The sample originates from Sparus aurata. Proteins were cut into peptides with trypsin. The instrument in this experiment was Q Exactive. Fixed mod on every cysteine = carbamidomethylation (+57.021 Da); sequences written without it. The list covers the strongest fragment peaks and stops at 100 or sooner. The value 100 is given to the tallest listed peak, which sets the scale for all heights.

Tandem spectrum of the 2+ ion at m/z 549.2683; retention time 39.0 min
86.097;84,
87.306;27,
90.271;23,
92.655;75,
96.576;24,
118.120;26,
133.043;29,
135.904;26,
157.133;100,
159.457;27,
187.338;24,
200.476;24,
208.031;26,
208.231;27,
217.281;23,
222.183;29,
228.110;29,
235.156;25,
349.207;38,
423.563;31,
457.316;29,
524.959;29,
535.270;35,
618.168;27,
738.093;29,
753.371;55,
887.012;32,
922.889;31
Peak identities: y3 +TTK = 349.207, y5 +AD = 535.270, y7 +AF = 753.371, a2 = 157.133, Imm-L/I = 86.097, Imm-C(cam) = 133.043
Best hit: AICAFADTTK
Probability correct: 0.90
Modified residues: only the fixed ones; Matched intensity: 35%; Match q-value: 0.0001